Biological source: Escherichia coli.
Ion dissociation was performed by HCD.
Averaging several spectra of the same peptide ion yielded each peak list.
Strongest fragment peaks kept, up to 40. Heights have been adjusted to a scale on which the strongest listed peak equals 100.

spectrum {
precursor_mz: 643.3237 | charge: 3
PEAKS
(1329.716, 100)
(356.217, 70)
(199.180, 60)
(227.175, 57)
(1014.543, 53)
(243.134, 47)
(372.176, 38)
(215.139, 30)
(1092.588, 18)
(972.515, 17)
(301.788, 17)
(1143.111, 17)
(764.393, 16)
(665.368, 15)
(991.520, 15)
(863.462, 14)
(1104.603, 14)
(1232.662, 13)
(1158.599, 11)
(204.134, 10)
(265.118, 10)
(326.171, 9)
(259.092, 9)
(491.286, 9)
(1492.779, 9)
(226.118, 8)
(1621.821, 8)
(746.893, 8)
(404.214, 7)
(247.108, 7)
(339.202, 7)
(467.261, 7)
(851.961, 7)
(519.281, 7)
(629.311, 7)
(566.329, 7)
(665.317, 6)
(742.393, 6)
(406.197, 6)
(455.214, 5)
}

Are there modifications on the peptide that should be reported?
Affirmative: phosphorylation on Y4.

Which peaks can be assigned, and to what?
1329.716 -> y13, 356.217 -> b3, 199.180 -> a2, 227.175 -> b2, 243.134 -> IE internal, 215.139 -> IE-CO internal, 764.393 -> y7, 665.368 -> y13++, 991.520 -> y9, 863.462 -> y8, 1104.603 -> y10, 1232.662 -> y12, 204.134 -> y2, 226.118 -> PGA internal, 404.214 -> y4, 339.202 -> PGAL internal, 467.261 -> PGALQ internal, 566.329 -> PGALQV internal

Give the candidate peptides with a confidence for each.
LIEY[Phospho]PGALQVVNFAEGK
Match probability: 99%

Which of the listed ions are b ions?
b2 and b3.